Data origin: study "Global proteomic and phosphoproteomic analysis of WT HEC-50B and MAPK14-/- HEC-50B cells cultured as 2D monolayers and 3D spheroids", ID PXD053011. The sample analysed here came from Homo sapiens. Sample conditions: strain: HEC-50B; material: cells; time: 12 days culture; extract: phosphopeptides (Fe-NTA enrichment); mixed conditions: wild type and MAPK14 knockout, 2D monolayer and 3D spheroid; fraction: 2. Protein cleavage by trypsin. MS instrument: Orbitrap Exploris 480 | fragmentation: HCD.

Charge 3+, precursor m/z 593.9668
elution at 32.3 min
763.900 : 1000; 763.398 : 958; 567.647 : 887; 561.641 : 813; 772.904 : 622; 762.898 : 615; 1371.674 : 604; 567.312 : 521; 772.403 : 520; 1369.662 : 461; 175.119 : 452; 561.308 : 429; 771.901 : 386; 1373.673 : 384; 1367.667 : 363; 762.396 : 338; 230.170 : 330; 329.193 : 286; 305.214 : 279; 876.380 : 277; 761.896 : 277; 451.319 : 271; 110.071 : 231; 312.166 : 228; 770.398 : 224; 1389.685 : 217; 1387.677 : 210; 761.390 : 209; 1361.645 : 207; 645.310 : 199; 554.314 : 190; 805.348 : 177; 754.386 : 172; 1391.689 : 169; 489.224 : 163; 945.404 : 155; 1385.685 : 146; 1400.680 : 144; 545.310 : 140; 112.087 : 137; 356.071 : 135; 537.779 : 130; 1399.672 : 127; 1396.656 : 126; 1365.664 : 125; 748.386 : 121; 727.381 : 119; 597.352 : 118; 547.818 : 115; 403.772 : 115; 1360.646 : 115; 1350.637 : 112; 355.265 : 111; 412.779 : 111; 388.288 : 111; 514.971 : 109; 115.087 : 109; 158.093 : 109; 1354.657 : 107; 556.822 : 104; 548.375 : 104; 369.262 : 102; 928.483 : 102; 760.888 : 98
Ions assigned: y1+ +R at 175.119 | y3+ +PG at 329.193 | y4+ +C(cam) at 489.224 | y6+ +GV at 645.310 | y7+ +C(cam) at 805.348 | y8+ +A at 876.380 | b1++ +(tmtpro)-K(tmtpro) at 369.262 | y1-NH3+ at 158.093 | y3-NH3+ at 312.166 | y9-H3PO4+ at 945.404 | b2-H3PO4++ at 403.772 | b5-H3PO4++ at 547.818 | b6-H3PO4++ at 597.352 | parent-H3PO4+++ at 561.308 | imm. R-NH3 at 112.087 | tag ion at 305.214 | parent-H3PO4+++ iso1 at 561.641
Peptide call: (tmtpro)-K(tmtpro)S(ph)AC(cam)GVC(cam)PGR
Assignment confidence: firm, 99%
Next best: none
Modifications: a TMTpro tag on the N-terminus, a TMTpro tag on K1, phosphorylation on S2, carbamidomethylation on C4 and carbamidomethylation on C7
Chemical formula: C58[13C]14H125N18[15N]4O23PS2
Theoretical neutral mass: 1778.8818 Da
Precursor error: -1.8 ppm
Intensity explained: 24%
Bonds covered: 7 of 9
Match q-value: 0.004
Organism: Homo sapiens
Termini: one end was not made by the enzyme